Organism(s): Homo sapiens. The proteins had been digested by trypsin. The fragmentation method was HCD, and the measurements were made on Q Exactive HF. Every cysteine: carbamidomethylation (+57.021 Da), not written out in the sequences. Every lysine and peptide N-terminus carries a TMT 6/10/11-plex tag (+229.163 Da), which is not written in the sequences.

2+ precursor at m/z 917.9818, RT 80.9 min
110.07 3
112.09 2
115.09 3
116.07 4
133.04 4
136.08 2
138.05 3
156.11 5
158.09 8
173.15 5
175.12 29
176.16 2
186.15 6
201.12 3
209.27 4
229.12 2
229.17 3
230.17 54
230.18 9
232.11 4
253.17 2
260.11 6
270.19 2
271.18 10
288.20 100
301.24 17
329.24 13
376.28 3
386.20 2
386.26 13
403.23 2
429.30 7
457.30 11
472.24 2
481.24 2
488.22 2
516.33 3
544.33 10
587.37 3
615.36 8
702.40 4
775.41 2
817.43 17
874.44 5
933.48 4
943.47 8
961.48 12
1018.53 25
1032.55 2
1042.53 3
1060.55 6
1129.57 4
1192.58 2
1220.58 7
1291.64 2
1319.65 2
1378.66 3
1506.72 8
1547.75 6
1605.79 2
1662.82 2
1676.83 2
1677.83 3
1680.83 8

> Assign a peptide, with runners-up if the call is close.
- VGASASDGSVCVLDLR (firm, 99%)

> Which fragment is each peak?
112.09 is R-NH3 immonium; 133.04 is C(cam) immonium; 158.09 is y1-NH3+; 175.12 is y1+; 201.12 is int. LD-CO; 229.12 is int. LD; 230.17 is cleaved tag; 232.11 is int. VC-CO; 260.11 is int. VC; 270.19 is y2-H2O+; 271.18 is y2-NH3+; 288.20 is y2+; 301.24 is a1+; 329.24 is b1+; 386.20 is y3-NH3+; 386.26 is b2+; 403.23 is y3+; 429.30 is a3+; 457.30 is b3+; 488.22 is int. CVLD; 516.33 is a4+; 544.33 is b4+; 587.37 is a5+; 615.36 is b5+; 702.40 is b6+; 775.41 is y6+; 817.43 is b7+; 874.44 is b8+; 933.48 is a9+; 943.47 is b9-H2O+; 961.48 is b9+; 1018.53 is y9+; 1032.55 is a10+; 1042.53 is b10-H2O+; 1060.55 is b10+; 1192.58 is a11+; 1220.58 is b11+; 1291.64 is y12+; 1319.65 is b12+; 1378.66 is y13+; 1506.72 is y15+; 1547.75 is b14+

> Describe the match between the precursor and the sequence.
Taking 917.9802 as the calculated m/z, the error equals +1.8 ppm.

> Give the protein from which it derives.
F-box-like/WD repeat-containing protein TBL1XR1 (TBL1XR1, Q9BZK7), residues 498 to 513 (shared; other genes: 1).